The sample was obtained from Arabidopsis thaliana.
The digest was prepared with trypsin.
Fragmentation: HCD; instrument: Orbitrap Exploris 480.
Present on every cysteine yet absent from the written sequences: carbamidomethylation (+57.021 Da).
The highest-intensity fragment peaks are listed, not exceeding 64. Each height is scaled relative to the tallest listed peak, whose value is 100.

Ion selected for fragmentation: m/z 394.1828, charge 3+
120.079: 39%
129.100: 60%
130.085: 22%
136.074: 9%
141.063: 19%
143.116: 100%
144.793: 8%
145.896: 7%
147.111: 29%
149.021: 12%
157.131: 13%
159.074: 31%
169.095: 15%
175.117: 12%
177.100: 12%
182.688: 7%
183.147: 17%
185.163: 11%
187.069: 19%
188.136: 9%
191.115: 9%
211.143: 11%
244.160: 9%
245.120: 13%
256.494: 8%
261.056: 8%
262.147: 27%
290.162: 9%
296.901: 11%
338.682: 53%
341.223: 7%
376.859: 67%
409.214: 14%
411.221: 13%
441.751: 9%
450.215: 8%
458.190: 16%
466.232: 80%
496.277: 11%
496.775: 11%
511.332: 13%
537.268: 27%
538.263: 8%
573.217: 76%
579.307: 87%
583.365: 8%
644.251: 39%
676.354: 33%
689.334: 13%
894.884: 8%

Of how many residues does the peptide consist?
11 residues long.

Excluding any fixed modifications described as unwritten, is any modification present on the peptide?
No, none to report.

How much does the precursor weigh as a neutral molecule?
Computed: 1179.527 Da. Method: (m/z − 1.00728) × 3.

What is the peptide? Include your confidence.
DRGEDAAGFSR
Confidence in the match: 0.99

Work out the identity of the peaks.
466.232 [y4]; 573.217 [b5]; 120.079 [imm F]; 644.251 [b6]; 262.147 [y2]; 537.268 [y5]; 458.190 [b4]; 409.214 [y3]; 245.120 [y2-NH3]; 175.117 [y1]

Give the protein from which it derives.
Protein OBERON 4 (OBE4, Q84TI3), residues 43 to 53 (shared; other genes: 2).

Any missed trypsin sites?
Cleavage was missed after R2, for a total of 1.

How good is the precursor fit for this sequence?
With a calculated m/z of 394.1829, the error comes to -0.2 ppm.

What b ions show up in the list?
b4, b5 and b6.